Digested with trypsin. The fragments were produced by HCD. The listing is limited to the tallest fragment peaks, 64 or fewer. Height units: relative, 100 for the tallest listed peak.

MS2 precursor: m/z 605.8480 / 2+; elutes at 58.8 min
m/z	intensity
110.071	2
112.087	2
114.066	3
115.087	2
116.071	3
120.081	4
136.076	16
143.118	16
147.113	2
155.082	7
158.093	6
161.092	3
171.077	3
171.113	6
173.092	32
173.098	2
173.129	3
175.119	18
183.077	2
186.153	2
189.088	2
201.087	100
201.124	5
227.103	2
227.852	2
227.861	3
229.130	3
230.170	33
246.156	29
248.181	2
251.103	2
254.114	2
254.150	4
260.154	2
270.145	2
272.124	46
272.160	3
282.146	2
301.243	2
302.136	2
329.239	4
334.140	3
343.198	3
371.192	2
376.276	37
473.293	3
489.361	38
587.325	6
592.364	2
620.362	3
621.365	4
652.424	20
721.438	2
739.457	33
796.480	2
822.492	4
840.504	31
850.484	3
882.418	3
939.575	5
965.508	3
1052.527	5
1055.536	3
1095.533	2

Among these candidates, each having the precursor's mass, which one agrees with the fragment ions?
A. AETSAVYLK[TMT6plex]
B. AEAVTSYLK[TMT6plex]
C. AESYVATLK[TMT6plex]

B, i.e. AEAVTSYLK[TMT6plex]. Looking at matched b and y ions, we get 5 for A, 9 for B and 3 for C.

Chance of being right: 99%
Fragment matches: immonium Y (136.076), int AV-CO (143.118), int TS-CO (161.092), int TS-H2O (171.077), int AV (171.113), a2 (173.092), int VT-CO (173.129), b2-H2O (183.077), int TS (189.088), b2 (201.087), int VT (201.124), cleaved tag (230.170), int SY (251.103), b3-H2O (254.114), int AVT-H2O (254.150), b3 (272.124), int AVT (272.160), a4 (343.198), b4 (371.192), y1 (376.276), y2 (489.361), y3 (652.424), y4-H2O (721.438), y4 (739.457), y5-H2O (822.492), y5 (840.504), y6 (939.575)